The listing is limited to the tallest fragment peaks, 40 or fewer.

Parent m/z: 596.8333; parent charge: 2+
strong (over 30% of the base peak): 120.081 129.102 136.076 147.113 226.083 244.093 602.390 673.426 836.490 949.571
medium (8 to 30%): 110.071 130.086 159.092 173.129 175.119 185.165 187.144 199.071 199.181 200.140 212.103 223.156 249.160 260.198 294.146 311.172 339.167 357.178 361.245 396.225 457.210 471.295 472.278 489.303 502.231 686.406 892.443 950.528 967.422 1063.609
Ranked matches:
1. ENLYAIQTLK [very high]
Monoisotopic mass: 1191.6499 Da | Precursor mass error: +1.8 ppm | Explained intensity: 67% | Backbone bonds with an ion: 9 of 9 | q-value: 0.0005 | Observed mass: 1191.652 Da | Stretches of unproven order: none
Labelled peaks:
673.426	y6+
836.490	y7+
136.076	Y immonium
129.102	y1-H2O+
244.093	b2+
226.083	b2-H2O+
147.113	y1+
602.390	y5+
949.571	y8+
339.167	b3-H2O+
361.245	y3+
489.303	y4+
130.086	y1-NH3+
357.178	b3+
260.198	y2+
472.278	y4-NH3+
1063.609	y9+
502.231	b4-H2O+
471.295	y4-H2O+

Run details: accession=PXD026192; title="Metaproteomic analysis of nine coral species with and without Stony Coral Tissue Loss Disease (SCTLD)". The sample: organism: Meandrina meandrites; material: coral nubbin (tissue with skeleton). Peptides were generated by digestion with trypsin. MS used: Orbitrap Fusion Lumos.